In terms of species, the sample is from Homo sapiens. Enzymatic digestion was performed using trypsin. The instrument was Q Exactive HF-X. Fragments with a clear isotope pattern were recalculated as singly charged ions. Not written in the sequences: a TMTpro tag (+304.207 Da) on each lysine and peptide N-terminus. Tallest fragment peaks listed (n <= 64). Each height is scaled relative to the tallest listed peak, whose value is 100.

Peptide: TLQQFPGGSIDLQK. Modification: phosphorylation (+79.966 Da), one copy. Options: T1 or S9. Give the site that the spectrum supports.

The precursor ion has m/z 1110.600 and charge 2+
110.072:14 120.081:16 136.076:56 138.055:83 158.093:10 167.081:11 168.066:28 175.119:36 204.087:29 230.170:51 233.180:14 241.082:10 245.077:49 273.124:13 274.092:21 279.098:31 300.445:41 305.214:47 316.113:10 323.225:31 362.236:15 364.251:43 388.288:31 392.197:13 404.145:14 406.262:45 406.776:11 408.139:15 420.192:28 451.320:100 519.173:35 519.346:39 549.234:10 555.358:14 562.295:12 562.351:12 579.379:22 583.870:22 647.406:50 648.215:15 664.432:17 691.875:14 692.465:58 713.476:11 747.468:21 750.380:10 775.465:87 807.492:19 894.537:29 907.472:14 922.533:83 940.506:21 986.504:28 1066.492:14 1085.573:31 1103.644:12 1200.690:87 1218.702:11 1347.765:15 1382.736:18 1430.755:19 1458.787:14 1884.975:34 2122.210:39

Answer: S9 (TLQQFPGGS[+79.9663]IDLQK). Putting the modification on S9 matches b3 at 647.406, b4 at 775.465 and b5 at 922.533; putting it on T1 does not.

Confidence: confident
Peak identities: 120.081 [imm. F]; 305.214 [intact tag]; 406.262 [b1]; 451.320 [y1]; 519.346 [b2]; 562.351 [y2-17]; 579.379 [y2]; 647.406 [b3]; 692.465 [y3]; 747.468 [a4]; 775.465 [b4]; 807.492 [y4]; 894.537 [a5]; 922.533 [b5]; 1103.644 [y8-98]; 1200.690 [y9-98]; 1347.765 [y10-98]; 1430.755 [b11-98]